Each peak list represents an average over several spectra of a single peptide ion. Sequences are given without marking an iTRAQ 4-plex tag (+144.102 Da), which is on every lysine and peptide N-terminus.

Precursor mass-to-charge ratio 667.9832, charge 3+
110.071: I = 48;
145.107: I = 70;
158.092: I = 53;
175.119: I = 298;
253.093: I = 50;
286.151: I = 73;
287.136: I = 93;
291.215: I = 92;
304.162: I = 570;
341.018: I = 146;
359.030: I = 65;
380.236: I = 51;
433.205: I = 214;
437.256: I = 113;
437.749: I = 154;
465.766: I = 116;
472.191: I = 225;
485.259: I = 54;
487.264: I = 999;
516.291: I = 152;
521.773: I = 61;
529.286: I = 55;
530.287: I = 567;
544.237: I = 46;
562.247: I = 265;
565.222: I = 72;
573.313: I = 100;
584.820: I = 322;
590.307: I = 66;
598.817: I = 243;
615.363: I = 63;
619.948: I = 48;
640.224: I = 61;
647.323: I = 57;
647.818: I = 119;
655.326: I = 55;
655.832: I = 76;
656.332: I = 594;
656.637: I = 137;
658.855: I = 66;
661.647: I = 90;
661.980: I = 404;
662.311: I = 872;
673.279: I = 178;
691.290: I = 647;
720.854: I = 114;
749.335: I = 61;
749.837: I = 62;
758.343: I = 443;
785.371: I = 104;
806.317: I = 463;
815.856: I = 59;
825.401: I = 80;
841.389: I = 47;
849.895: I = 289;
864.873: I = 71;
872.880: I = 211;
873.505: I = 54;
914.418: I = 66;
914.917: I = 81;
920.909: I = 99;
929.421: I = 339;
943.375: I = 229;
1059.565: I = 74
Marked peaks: 175.119 (y1 +R) | 304.162 (y2 +E) | 433.205 (y3 +E) | 562.247 (y4 +E) | 691.290 (y5 +E) | 806.317 (y6 +D) | 943.375 (y7 +H) | 472.191 (y7++) | 565.222 (y9++ +GE) | 758.343 (y11++ +KN) | 815.856 (y12++ +D) | 872.880 (y13++ +N) | 487.264 (b3 +LND) | 380.236 (b4++ +K) | 873.505 (b5 +N) | 437.256 (b5++) | 465.766 (b6++ +G) | 1059.565 (b7 +E) | 530.287 (b7++) | 598.817 (b8++ +H) | 656.332 (b9++ +D) | 720.854 (b10++ +E) | 785.371 (b11++ +E) | 849.895 (b12++ +E) | 914.418 (b13++ +E) | 158.092 (y1-NH3) | 286.151 (y2-H2O) | 287.136 (y2-NH3) | 544.237 (y4-H2O) | 673.279 (y5-H2O) | 749.335 (y11-H2O++) | 749.837 (y11-NH3++) | 521.773 (b7-NH3++) | 590.307 (b8-NH3++) | 647.323 (b9-H2O++) | 647.818 (b9-NH3++) | 841.389 (b12-NH3++) | 661.980 (p-H2O+++) | 662.311 (p-NH3+++) | 253.093 (internal-HD) | 573.313 (internal-KNGE) | 110.071 (imm H) | 145.107 (intact tag) | 914.917 (b13++ isotope)
Hits:
1. LNDKNGEHDEEEER | 99%
Calculated mass: 2000.9279 Da | Matched intensity: 81% | Cleavages seen: 13 of 13 | Order not shown by the fragments: none

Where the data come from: Source species: Plasmodium falciparum. Fragmentation type: HCD.